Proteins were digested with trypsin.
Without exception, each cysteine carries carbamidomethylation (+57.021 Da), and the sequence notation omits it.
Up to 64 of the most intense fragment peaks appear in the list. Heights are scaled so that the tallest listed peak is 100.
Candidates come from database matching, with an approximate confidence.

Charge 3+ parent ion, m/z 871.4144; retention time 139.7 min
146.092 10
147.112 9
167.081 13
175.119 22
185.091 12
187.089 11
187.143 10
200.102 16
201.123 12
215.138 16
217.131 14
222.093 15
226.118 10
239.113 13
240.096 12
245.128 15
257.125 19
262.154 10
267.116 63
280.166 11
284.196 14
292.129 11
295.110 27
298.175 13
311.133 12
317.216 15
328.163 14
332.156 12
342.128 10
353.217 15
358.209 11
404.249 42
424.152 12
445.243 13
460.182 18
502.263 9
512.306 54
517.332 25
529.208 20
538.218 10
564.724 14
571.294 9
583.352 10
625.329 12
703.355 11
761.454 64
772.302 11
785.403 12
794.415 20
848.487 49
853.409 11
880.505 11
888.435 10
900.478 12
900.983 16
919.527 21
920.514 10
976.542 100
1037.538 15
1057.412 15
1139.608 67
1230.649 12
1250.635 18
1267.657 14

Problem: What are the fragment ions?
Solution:
- y1, 147.112
- y3, 317.216
- y4, 404.249
- y5, 517.332
- y7, 761.454
- y8, 848.487
- y9, 919.527
- y10, 976.542
- y11, 1139.608
- y12, 1267.657
- b2, 295.110
- b3, 424.152
- b7, 772.302
- y12-NH3, 1250.635
- y12-H2O(2+), 625.329
- b10-H2O, 1057.412
- a2, 267.116
- internal SP-H2O, 167.081
- internal SP, 185.091
- internal AQ, 200.102
- internal LS, 201.123
- internal PF-CO, 217.131
- internal PF, 245.128
- internal QQ, 257.125
- internal QY, 292.129
- internal SPF, 332.156
- internal PFL, 358.209
- internal SPFL, 445.243
- internal PFLSG, 502.263

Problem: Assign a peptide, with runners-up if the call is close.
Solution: MYEGSGFMATAAQQYGASPFLSGLK 0.99

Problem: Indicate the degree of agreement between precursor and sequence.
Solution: We calculate m/z 871.4102, so the error is +4.8 ppm.

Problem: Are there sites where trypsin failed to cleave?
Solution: There are none.

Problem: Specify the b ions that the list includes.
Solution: b2, b3 and b7.